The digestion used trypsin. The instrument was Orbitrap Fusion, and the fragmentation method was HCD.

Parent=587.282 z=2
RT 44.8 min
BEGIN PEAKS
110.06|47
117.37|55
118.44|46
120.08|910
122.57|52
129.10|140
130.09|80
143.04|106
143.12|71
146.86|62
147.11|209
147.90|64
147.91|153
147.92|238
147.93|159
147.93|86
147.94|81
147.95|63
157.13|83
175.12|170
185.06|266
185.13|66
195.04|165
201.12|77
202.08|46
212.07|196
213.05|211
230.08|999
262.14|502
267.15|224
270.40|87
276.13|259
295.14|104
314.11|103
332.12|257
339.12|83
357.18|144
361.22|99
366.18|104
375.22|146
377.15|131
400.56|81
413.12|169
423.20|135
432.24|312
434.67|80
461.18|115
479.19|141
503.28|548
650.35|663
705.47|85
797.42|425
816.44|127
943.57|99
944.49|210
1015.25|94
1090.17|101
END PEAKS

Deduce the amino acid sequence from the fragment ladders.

Converting the precursor at m/z 587.282 (2+) to neutral mass gives 1172.549 Da.

y ladder (C-terminus first), start = water + proton (19.018):
y1 147.11: +128.09 = K
y2 262.14: +115.03 = D
y3 375.22: +113.08 = L/I
y4 432.24: +57.02 = G
y5 503.28: +71.04 = A
y6 650.35: +147.07 = F
y7 797.42: +147.07 = F
y8 944.49: +147.07 = F
Delta (MH+ - last y): 229.07 = a gap, perhaps D + N

From a start of one proton (1.007), the b ions read from the N-terminal end:
b2 230.08: +229.07 = a gap, perhaps D + N
b3 377.15: +147.07 = F

Partial sequence: (229.07 Da)FFFAGLDK. L stands for leucine or isoleucine, which have the same mass.

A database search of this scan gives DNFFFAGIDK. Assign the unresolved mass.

229.07: DN, 229.070 by calculation
Peptide mass: 1172.550 Da (calculated).

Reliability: confident, 99%
Fragment annotation: [(230.08, "b2"), (120.08, "immonium F"), (650.35, "y6"), (503.28, "y5"), (262.14, "y2"), (797.42, "y7"), (432.24, "y4"), (276.13, "internal-FAG"), (267.15, "internal-FF-28"), (213.05, "b2-17"), (944.49, "y8"), (147.11, "y1"), (212.07, "b2-18"), (375.22, "y3"), (357.18, "internal-AGID"), (129.10, "y1-18"), (423.20, "internal-FFAG"), (377.15, "b3"), (295.14, "internal-FF"), (366.18, "internal-FFA"), (130.09, "y1-17")]